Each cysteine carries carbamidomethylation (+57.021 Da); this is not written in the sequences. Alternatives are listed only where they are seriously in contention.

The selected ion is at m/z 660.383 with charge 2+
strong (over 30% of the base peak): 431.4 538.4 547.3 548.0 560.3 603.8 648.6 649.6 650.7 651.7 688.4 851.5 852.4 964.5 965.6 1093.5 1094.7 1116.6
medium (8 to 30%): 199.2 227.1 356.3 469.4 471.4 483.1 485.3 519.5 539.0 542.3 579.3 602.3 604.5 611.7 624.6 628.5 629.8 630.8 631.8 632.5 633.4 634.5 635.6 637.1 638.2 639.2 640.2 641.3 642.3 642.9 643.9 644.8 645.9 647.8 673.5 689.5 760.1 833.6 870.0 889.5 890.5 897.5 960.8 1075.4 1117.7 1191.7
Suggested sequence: LIELYKEAGVGK (confidence 99%)
Molecular formula: C61H102N14O18
Matched intensity: 48%
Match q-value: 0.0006
From protein: Transaldolase (Taldo1, Q93092)
Residues: 125-136
Protein's organism: Mus musculus
Residues whose order the peaks leave open: A8-V10, G11-K12
Peak labels:
a2 199.2
b2 227.1
b3 356.3
y5 431.4
b4 469.4
y6-H2O 542.3
y10^2+ 547.3
y6 560.3
y11^2+ 603.8
y7 688.4
y7 isotope 689.5
y8 851.5
y8 isotope 852.4
b7 889.5
b7 isotope 890.5
y9 964.5
y9 isotope 965.6
y10 1093.5
y10 isotope 1094.7
b10 1116.6
b10 isotope 1117.7

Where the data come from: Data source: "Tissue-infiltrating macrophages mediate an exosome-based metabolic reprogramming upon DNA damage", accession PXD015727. Sample origin: Mus musculus. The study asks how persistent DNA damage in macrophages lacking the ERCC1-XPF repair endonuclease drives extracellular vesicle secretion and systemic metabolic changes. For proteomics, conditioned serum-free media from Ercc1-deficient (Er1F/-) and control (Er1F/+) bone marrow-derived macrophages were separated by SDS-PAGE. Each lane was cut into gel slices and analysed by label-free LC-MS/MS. Conditions of this sample: run type: fraction series; material: bone marrow-derived macrophage conditioned medium; medium: serum-free medium; time: 24 hours culture; extract: SDS-PAGE gel slices, in-gel trypsin digest. The protease used was trypsin. The experiment used LTQ Orbitrap as its mass spectrometer. The fragment scans are low resolution (about ±0.5 m/z).